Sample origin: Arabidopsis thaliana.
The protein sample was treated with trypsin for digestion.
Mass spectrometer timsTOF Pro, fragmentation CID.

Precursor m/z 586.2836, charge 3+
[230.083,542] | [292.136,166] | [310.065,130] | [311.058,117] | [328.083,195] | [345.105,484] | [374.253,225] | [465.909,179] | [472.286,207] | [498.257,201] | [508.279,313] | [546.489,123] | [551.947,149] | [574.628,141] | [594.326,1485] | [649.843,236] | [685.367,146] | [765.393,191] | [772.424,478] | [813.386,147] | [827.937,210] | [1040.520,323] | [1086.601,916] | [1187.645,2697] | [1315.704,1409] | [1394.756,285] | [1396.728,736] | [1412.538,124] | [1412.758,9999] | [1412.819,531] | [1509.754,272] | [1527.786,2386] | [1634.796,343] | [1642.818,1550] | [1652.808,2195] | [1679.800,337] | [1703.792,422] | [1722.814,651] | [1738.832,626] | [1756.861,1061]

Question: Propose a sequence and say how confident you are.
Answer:
* NDDPQTASRPWDKAR (prob. 99%)

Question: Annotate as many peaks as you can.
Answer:
374.253,y3
772.424,y6
508.279,y8^2+
1086.601,y9
1187.645,y10
594.326,y10^2+
1315.704,y11
1412.758,y12
1527.786,y13
1642.818,y14
230.083,b2
345.105,b3
649.843,y11-17^2+
1394.756,y12-18
328.083,b3-17
1756.861,precursor

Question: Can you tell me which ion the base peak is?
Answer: It is y12 at m/z 1412.758: the last 12 residues (PQTASRPWDKAR), charge 1+.